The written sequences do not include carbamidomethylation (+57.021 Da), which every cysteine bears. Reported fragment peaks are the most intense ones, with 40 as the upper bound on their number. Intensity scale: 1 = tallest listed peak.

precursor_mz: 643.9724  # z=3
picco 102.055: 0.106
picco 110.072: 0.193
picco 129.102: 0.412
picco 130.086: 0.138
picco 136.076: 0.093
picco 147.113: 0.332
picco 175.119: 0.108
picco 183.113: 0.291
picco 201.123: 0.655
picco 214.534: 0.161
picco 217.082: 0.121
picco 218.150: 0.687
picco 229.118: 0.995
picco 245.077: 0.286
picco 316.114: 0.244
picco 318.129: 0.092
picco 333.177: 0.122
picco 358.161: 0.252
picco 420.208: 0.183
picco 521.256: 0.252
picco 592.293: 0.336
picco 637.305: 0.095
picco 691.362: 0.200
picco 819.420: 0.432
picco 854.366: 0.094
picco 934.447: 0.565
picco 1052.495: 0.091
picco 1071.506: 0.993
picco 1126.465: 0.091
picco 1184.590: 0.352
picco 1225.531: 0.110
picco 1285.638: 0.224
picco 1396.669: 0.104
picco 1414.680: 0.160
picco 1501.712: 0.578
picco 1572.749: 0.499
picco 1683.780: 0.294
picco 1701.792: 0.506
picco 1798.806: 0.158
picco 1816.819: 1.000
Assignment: no confident match
Observed mass: 1928.895 Da

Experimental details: Origin (species): Nicotiana benthamiana. Recorded for this sample: material: leaf; extract: streptavidin-enriched biotinylated proteins; treatment: biotin labelling; method: Q Exactive HF, top7; pooled peak list. For digestion, trypsin was used. Note that fragments of known charge are reported as if singly charged.